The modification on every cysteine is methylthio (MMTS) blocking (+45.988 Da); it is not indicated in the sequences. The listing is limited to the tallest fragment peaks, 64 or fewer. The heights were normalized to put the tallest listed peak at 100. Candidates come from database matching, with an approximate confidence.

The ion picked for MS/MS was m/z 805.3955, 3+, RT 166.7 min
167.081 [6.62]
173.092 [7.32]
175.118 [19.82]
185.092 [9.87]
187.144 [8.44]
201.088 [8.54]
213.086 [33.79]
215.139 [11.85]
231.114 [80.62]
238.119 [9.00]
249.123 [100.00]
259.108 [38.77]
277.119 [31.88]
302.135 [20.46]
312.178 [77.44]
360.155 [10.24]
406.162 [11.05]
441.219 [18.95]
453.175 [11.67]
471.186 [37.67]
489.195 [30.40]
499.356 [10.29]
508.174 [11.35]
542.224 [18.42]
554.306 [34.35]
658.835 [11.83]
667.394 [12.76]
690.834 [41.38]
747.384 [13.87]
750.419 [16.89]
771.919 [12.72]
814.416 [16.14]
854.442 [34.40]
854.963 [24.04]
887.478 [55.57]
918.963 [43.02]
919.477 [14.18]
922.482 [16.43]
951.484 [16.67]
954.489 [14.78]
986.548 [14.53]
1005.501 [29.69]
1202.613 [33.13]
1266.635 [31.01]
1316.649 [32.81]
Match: EFETAETLLNSEVHM(ox)LLEHR, near certain
Elemental formula: C104H164N28O36S
Calculated monoisotopic mass: 2413.1584 Da
Bond coverage: 15 of 19
Organism: Homo sapiens
Residues whose order the peaks leave open: E1-F2, T7-L8, S11-V13
Fragment ions:
249.123,a2
312.178,y2
918.963,y15(2+)
690.834,y11(2+)
259.108,b2-H2O
854.442,y14(2+)
554.306,y4
277.119,b2
1266.635,y10
489.195,b4-H2O
302.135,internal ETA
175.118,y1
441.219,y3
951.484,y7
922.482,y16-CH4SO(2+)
814.416,y6
954.489,y16(2+)
986.548,y8-CH4SO
747.384,y12(2+)
667.394,y5
215.139,internal TL
658.835,y11-CH4SO(2+)
406.162,b3
201.088,internal AE
187.144,internal TL-CO
173.092,internal TA

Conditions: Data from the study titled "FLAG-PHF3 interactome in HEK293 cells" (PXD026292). Organism(s): Homo sapiens. The study identifies PHF3 as a reader of the phosphorylated RNA polymerase II C-terminal domain and a regulator of transcription and mRNA stability. This dataset maps the PHF3 interactome: FLAG-tagged PHF3 was transiently expressed in HEK293T cells and immunoprecipitated with anti-FLAG beads, with empty-vector immunoprecipitations as controls, across several independent experiments. Sample conditions: strain: HEK293T; material: cells (anti-FLAG immunoprecipitate); time: 48 h after transfection; extract: glycine eluate, trypsin digest. Digestion was done with trypsin. Spectra from Q Exactive, fragmentation method HCD.